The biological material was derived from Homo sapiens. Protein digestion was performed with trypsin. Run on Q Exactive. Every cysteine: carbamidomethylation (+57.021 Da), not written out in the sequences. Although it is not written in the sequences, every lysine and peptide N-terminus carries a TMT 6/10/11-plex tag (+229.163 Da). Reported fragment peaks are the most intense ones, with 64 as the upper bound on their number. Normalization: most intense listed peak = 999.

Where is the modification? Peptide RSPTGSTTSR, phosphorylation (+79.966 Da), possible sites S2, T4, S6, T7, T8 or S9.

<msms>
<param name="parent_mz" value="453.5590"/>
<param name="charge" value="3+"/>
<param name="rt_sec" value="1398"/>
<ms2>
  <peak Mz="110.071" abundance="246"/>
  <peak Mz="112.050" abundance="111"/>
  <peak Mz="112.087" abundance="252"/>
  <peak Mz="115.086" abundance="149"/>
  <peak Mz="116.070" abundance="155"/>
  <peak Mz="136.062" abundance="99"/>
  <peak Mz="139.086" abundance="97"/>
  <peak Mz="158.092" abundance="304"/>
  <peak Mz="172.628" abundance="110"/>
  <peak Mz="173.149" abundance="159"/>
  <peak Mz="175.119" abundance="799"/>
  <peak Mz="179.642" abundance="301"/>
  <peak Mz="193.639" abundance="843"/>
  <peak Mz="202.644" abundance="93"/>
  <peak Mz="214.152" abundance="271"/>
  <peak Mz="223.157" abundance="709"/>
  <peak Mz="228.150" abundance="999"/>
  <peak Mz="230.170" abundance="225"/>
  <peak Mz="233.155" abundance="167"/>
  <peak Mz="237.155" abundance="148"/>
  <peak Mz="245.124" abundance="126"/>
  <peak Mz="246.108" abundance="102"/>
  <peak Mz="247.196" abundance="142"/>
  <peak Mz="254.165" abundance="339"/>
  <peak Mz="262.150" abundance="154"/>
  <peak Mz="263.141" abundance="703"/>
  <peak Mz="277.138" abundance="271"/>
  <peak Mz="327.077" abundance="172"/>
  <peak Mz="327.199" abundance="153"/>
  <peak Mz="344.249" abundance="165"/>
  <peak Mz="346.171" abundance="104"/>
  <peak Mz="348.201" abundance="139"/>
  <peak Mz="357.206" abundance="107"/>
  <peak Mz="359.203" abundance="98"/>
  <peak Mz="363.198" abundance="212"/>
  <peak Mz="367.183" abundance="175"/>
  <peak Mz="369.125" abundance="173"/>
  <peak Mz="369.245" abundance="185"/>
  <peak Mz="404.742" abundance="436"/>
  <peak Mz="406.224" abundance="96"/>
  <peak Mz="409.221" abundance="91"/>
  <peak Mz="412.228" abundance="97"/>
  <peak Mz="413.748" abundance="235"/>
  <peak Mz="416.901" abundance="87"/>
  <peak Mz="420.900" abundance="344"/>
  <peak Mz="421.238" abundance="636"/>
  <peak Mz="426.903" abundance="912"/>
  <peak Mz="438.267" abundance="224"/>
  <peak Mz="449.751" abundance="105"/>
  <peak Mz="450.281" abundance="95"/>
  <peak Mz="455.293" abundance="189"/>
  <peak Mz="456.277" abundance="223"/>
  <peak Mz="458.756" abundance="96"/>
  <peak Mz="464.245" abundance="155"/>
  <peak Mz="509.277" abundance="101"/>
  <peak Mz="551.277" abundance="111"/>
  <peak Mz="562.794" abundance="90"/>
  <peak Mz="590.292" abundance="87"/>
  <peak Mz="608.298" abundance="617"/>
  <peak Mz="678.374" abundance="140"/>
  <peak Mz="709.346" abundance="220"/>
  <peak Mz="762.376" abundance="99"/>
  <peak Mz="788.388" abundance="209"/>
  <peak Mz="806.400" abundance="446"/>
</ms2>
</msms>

A fit to b2^2 at 277.138, y7 at 709.346 and y8 at 806.400 is obtained with S2 and not with T4. A fit to b2^2 at 277.138, y6 at 608.298 and y8 at 806.400 is obtained with S2 and not with S6. Ion evidence (b2^2 at 277.138, y6 at 608.298 and y8 at 806.400) fits S2, not T7. The modification is assigned to S2: RS(+79.97)PTGSTTSR.

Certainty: confident
Fragment ions: 228.150 is b2-H3PO4^2; 193.639 is b1^2; 175.119 is y1; 608.298 is y6; 806.400 is y8; 420.900 is parent-H3PO4^3; 158.092 is y1-NH3; 277.138 is b2^2; 112.087 is imm R-NH3; 230.170 is cleaved tag; 709.346 is y7; 363.198 is y3; 788.388 is y8-H2O; 455.293 is b2-H3PO4; 367.183 is b4-H2O^2; 464.245 is y4; 262.150 is y2; 327.199 is b4-H3PO4^2; 245.124 is y2-NH3; 551.277 is y5; 449.751 is b7-H3PO4^2; 346.171 is y3-NH3; 246.108 is internal TGS; 590.292 is y6-H2O